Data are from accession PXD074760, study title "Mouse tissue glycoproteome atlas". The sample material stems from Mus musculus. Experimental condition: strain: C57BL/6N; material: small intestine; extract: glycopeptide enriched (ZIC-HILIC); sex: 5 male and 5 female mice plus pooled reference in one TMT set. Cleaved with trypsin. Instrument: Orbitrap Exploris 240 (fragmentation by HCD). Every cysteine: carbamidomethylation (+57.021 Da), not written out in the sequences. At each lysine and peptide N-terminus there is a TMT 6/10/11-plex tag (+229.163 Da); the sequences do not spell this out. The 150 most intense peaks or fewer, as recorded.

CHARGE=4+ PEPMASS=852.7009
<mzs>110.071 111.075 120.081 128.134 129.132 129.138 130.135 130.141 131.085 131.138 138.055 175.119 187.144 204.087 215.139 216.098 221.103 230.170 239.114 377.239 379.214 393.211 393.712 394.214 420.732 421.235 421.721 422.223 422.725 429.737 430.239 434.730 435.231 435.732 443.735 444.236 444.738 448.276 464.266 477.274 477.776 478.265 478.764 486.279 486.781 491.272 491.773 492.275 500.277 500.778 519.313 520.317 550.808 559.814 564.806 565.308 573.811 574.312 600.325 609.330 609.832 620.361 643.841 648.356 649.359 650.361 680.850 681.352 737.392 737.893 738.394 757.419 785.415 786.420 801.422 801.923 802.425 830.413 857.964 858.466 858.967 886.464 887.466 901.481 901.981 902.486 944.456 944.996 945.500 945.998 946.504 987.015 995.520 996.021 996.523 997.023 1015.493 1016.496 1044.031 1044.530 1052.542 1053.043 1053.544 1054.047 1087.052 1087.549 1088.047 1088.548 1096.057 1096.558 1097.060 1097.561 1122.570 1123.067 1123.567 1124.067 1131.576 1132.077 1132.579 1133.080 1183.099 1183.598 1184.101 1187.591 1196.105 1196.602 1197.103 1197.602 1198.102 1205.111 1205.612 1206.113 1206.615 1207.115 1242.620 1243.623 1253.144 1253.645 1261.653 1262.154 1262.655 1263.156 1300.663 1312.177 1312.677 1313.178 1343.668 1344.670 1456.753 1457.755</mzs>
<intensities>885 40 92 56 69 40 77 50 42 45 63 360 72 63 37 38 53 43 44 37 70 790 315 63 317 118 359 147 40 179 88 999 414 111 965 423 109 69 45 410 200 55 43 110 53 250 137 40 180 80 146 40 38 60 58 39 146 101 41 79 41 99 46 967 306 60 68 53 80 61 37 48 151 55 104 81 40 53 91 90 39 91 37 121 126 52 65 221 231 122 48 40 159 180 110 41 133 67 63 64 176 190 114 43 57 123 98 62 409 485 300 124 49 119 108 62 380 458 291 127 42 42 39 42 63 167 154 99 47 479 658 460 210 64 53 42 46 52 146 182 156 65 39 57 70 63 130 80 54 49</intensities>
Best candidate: FAAEHTIFASNTSSLQITNIANATTRQDR
Confidence: 99%
Modifications: only the fixed ones | Formula: C143[13C]4H236N43[15N]O49 | Precursor error: +9.2 ppm | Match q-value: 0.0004 | From protein: Hydroxyacyl-coenzyme A dehydrogenase, mitochondrial (Hadh, Q61425) | Residues: 137-165 | Organism: Mus musculus | Order taken from the database: T18-D28
Assigned peaks: imm. H (110.071); imm. H+i (111.075); imm. F (120.081); reporter ion (128.134); reporter ion (129.132); reporter ion (129.138); reporter ion (130.135); reporter ion (130.141); reporter ion (131.138); y1 (175.119); internal TI-CO (187.144); internal TI (215.139); internal NT (216.098); internal HT-H2O (221.103); whole tag (230.170); internal HT (239.114); b1 (377.239); b5^2 (393.211); b5^2+i (393.712); b5^2+2i (394.214); internal ATTR (430.239); b6-H2O^2 (434.730); b6-H2O^2+i (435.231); b6-H2O^2+2i (435.732); b6^2 (443.735); b6^2+i (444.236); b6^2+2i (444.738); b2 (448.276); b7-H2O^2 (491.272); b7-H2O^2+i (491.773); b7-H2O^2+2i (492.275); b7^2 (500.277); b7^2+i (500.778); b3 (519.313); b3+i (520.317); b8-H2O^2 (564.806); b8-H2O^2+i (565.308); b8^2 (573.811); b8^2+i (574.312); b9-H2O^2 (600.325); b9^2 (609.330); b9^2+i (609.832); a4 (620.361); b10-H2O^2 (643.841); b4 (648.356); b4+i (649.359); b4+2i (650.361); y12^2 (680.850); y12^2+i (681.352); y13^2 (737.392); y13^2+i (737.893); y13^2+2i (738.394); a5 (757.419); b5 (785.415); b5+i (786.420); y14^2 (801.422); y14^2+i (801.923); y14^2+2i (802.425); y7-NH3 (830.413); y15^2 (857.964); a6 (858.466); b6 (886.464); b6+i (887.466); y16^2 (901.481); y16^2+i (901.981); y16^2+2i (902.486); y8-NH3 (944.456); y17^2 (944.996); y17^2+i (945.500); y17^2+2i (945.998); y17^2+3i (946.504); y18-NH3^2 (987.015); y18^2 (995.520); y18^2+i (996.021); y18^2+2i (996.523); y18^2+3i (997.023); y9-NH3 (1015.493); y9-NH3+i (1016.496); y19-NH3^2 (1044.031); y19-NH3^2+i (1044.530); y19^2 (1052.542); y19^2+i (1053.043); y19^2+2i (1053.544); y19^2+3i (1054.047); y20-H2O^2 (1087.052); y20-NH3^2 (1087.549); y20-NH3^2+i (1088.047); y20-NH3^2+2i (1088.548); y20^2 (1096.057); y20^2+i (1096.558); y20^2+2i (1097.060); y20^2+3i (1097.561); y21-H2O^2 (1122.570); b19-H2O^2 (1123.067); b19-H2O^2+i (1123.567); b19-H2O^2+2i (1124.067); y21^2 (1131.576); y21^2+i (1132.077); y21^2+2i (1132.579); y21^2+3i (1133.080); y22-H2O^2 (1196.105); y22-NH3^2 (1196.602); y22-NH3^2+i (1197.103); y22-NH3^2+2i (1197.602); y22-NH3^2+3i (1198.102); y22^2 (1205.111); y22^2+i (1205.612); y22^2+2i (1206.113); y22^2+3i (1206.615); y11-NH3 (1242.620); y11-NH3+i (1243.623); y23-NH3^2 (1253.144); y23-NH3^2+i (1253.645); y23^2 (1261.653); y23^2+i (1262.154); y23^2+2i (1262.655); y23^2+3i (1263.156); y24^2 (1312.177); y24^2+i (1312.677); y24^2+2i (1313.178); y12-NH3 (1343.668); y12-NH3+i (1344.670); y13-NH3 (1456.753); y13-NH3+i (1457.755)